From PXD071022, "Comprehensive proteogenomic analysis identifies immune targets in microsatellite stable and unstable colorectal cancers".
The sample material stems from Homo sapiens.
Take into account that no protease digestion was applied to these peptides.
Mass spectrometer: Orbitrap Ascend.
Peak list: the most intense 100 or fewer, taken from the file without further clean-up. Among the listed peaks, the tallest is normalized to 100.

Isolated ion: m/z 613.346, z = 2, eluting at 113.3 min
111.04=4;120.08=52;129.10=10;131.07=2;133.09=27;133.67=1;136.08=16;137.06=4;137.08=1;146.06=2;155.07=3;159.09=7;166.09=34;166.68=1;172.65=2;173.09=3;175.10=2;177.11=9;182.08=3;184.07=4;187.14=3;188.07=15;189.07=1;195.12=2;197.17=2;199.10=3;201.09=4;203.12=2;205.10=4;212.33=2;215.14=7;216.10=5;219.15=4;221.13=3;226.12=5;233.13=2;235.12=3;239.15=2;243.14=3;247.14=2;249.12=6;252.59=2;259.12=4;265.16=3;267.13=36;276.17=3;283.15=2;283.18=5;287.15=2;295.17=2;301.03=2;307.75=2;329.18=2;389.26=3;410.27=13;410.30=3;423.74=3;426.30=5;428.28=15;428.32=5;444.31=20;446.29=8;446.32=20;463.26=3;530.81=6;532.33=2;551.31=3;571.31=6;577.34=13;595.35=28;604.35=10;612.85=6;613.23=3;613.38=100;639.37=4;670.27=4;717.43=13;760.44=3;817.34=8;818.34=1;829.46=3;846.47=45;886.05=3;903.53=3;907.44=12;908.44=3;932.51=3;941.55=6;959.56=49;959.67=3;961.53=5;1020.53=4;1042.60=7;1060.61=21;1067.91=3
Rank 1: KFLSQLEITF
Est. probability: 0.99
Alternative assignments: -
Elemental formula: C59H92N12O16 | Explained intensity: 40% | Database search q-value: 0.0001 | Protein: ATP-binding cassette sub-family E member 1 (ABCE1, P61221) | Measured neutral mass: 1224.677 Da | Order not shown by the fragments: K1-F2, S4-Q5
Marked peaks: 120.08 imm(F), 166.09 y1, 187.14 int(IT-28), 215.14 int(IT), 216.10 int(SQ), 243.14 int(LE), 249.12 y2-18, 267.13 y2, 276.17 b2, 329.18 int(LSQ), 389.26 b3, 423.74 b7^2, 530.81 b9^2, 604.35 b5, 717.43 b6, 829.46 b7-17, 846.47 b7, 932.51 y8-18, 941.55 b8-18, 959.56 b8, 1042.60 b9-18, 1060.61 b9